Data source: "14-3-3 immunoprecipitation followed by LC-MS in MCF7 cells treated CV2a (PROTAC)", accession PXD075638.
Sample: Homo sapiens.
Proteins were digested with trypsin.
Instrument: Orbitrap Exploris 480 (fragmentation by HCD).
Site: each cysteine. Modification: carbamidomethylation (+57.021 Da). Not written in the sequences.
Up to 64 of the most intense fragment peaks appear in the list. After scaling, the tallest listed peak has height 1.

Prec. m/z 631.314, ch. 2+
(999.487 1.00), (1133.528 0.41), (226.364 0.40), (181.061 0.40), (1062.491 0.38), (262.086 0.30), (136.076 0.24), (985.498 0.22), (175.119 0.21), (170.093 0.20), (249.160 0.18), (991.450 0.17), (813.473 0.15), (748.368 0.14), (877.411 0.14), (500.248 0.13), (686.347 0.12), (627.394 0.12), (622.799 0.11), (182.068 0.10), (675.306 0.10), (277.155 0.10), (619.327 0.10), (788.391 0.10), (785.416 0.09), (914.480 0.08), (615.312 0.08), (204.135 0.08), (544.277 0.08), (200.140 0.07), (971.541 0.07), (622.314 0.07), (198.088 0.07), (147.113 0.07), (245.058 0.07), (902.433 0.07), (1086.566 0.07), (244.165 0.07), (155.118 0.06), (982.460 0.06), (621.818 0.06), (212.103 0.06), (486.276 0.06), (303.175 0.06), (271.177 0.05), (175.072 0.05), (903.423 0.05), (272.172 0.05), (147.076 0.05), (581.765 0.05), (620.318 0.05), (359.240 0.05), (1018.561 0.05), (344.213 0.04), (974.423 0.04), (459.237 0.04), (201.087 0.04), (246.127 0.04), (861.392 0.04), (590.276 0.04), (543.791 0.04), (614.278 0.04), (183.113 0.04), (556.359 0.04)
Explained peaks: 175.119 (y1); 183.113 (b2-NH3); 200.140 (b2); 271.177 (b3); 359.240 (y3); 619.327 (y5); 622.314 (precursor-H2O^2); 622.799 (precursor-NH3^2); 748.368 (y6); 877.411 (y7); 974.423 (b9); 991.450 (y8); 1062.491 (y9); 1133.528 (y10)
Best hit: KAANEEMEALR - confident, 99%
Mods: none | Cleavages seen: 9 of 10 | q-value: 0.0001 | Protein match: Disks large homolog 5 (DLG5, Q8TDM6) | Location: 468-478 | Neutral mass: 1260.613 Da | Residues whose order the peaks leave open: M7-E8